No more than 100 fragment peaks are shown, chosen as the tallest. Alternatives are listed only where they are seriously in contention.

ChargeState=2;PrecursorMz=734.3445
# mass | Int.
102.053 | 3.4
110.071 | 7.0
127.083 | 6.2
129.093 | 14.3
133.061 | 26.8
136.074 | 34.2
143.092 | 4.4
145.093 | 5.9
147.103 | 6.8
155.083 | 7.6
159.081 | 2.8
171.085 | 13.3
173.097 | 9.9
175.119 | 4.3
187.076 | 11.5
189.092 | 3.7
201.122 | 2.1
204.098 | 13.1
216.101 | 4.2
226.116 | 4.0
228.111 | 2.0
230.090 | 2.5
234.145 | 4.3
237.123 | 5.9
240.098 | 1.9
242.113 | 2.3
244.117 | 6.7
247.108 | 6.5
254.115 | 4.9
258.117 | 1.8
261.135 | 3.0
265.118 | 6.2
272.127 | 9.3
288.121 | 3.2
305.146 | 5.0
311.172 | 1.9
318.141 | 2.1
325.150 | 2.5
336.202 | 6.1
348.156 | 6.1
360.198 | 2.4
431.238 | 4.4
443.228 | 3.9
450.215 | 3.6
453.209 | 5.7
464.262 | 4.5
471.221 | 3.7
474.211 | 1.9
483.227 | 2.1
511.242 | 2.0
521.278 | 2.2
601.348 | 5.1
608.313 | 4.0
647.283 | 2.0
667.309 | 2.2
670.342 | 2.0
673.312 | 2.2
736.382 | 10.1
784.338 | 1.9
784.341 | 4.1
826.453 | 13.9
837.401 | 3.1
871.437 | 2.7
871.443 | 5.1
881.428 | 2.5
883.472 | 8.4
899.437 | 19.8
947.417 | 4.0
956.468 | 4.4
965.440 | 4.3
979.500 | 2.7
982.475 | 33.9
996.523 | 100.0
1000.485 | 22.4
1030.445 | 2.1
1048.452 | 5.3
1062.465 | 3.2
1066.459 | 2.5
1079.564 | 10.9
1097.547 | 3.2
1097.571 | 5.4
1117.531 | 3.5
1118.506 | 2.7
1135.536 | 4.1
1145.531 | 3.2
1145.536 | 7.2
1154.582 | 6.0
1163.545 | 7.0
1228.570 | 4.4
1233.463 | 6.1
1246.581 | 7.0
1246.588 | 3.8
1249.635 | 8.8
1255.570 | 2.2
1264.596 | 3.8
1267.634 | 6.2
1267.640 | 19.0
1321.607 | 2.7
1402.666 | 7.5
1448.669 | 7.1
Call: VVHQGSQYTYTAN
Est. probability: 99%
Calculated monoisotopic mass: 1466.6790 Da
Precursor mass error: -3.1 ppm
Matched intensity: 32%
Bonds covered: 10 of 12
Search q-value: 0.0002
Residues the ladder does not order: V1-H3
Explained peaks: 133.061 [y1], 204.098 [y2], 305.146 [y3], 947.417 [y8], 336.202 [b3], 464.262 [b4], 521.278 [b5], 608.313 [b6], 736.382 [b7], 899.437 [b8], 1000.485 [b9], 1163.545 [b10], 1264.596 [b11], 288.121 [y3-NH3], 881.428 [b8-H2O], 982.475 [b9-H2O], 1145.536 [b10-H2O], 1246.588 [b11-H2O], 871.443 [a8], 110.071 [immonium H], 136.074 [immonium Y]

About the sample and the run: Protein cleavage by trypsin.